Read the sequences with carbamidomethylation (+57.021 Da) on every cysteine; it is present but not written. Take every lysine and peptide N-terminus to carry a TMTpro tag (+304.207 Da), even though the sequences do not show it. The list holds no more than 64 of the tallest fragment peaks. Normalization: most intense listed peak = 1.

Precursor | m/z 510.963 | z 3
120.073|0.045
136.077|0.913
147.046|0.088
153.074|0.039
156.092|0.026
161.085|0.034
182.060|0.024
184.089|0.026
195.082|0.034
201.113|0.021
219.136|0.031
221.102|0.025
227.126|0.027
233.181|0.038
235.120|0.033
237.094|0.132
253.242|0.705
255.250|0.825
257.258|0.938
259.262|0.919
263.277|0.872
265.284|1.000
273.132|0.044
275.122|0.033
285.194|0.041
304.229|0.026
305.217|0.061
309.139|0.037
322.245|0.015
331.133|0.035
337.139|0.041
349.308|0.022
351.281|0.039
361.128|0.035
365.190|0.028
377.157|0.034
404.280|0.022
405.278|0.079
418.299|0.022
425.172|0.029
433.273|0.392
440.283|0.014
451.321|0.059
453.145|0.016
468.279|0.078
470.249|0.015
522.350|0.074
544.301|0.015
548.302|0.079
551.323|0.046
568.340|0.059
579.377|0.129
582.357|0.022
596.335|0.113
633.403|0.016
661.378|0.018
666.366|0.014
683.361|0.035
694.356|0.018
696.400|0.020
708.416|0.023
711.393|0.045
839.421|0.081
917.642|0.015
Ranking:
1. QYQDLGAK (almost certain)
Theoretical neutral mass: 1529.8699 Da | Intensity explained: 23% | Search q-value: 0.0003 | Measured neutral mass: 1529.867 Da
Fragment matches: y(1) at 451.321, y(2) at 522.350, y(3) at 579.377, y(6)^2+ at 468.279, b(1) at 433.273, b(2) at 596.335, b(4) at 839.421, a(1) at 405.278, a(2) at 568.340, a(3) at 696.400, immonium Y at 136.077

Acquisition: The sample originates from Cricetulus griseus. Sample details: run type: fraction series; strain: CHO-K1 GS; material: cells; extract: tryptic peptides, high pH reversed-phase fraction; fraction: fraction 2. The peptides result from digestion with trypsin. Data acquired on timsTOF Pro.